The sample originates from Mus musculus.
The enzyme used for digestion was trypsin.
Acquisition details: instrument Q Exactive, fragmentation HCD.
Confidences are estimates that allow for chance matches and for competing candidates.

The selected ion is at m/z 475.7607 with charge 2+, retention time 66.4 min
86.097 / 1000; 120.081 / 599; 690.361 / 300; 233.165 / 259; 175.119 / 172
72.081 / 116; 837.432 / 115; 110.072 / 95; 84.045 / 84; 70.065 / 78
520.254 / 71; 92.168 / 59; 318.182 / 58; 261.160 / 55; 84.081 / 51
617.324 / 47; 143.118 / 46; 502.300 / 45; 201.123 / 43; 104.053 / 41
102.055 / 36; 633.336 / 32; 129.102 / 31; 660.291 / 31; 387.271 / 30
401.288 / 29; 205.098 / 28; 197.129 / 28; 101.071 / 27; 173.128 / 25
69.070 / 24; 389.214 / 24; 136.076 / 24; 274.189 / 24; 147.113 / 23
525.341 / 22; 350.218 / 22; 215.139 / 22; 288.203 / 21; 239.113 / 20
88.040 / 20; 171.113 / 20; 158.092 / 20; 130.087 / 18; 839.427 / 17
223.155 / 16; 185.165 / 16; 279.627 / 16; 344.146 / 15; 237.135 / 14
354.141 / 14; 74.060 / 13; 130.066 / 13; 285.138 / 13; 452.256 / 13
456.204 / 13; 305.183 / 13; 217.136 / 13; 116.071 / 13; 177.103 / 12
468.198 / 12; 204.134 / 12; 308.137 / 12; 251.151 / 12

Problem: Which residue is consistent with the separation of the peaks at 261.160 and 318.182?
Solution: The gap is 57.022, which matches glycine (G), residue mass 57.021.

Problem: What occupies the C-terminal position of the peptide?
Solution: Arginine, R.

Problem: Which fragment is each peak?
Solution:
m/z 175.119: y1 +R
m/z 389.214: y3 +VD
m/z 520.254: y4 +M
m/z 633.336: y5 +L
m/z 690.361: y6 +G
m/z 837.432: y7 +F
m/z 261.160: b2 +IF
m/z 318.182: b3 +G
m/z 158.092: y1-NH3
m/z 233.165: a2
m/z 143.118: internal-GL-CO
m/z 171.113: internal-GL
m/z 177.103: internal-FG-CO
m/z 205.098: internal-FG
m/z 72.081: V immonium
m/z 86.097: L/I immonium
m/z 88.040: D immonium
m/z 104.053: M immonium
m/z 120.081: F immonium

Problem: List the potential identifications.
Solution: IFGLMVDR - 0.99

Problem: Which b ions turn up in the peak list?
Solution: b2 and b3.